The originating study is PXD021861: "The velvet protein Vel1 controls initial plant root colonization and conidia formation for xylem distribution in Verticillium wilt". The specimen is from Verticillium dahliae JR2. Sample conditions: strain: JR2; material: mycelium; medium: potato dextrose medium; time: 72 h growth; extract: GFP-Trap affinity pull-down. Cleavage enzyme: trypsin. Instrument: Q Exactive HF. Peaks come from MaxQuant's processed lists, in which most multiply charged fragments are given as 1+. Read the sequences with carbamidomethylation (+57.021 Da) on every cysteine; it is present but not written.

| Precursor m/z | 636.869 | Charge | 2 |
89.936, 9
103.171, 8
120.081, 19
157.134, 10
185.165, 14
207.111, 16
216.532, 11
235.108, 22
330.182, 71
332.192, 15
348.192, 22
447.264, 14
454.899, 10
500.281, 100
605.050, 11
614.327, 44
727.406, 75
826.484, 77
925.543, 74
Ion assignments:
- 120.081: Imm-F
- 207.111: a2
- 235.108: b2
- 330.182: b3-H2O
- 332.192: y3
- 348.192: b3
- 447.264: b4
- 500.281: y5
- 614.327: y6
- 727.406: y7
- 826.484: y8
- 925.543: y9
Rank 1: FSIVVLNPAQGK
Confidence: high
Alternatives: none
Mods: none
Calculated mass: 1271.7238 Da
Explained intensity: 88%
Bond coverage: 7 of 11
Observed mass: 1271.723 Da
Residues whose order the peaks leave open: F1-S2, P8-A9, Q10-K12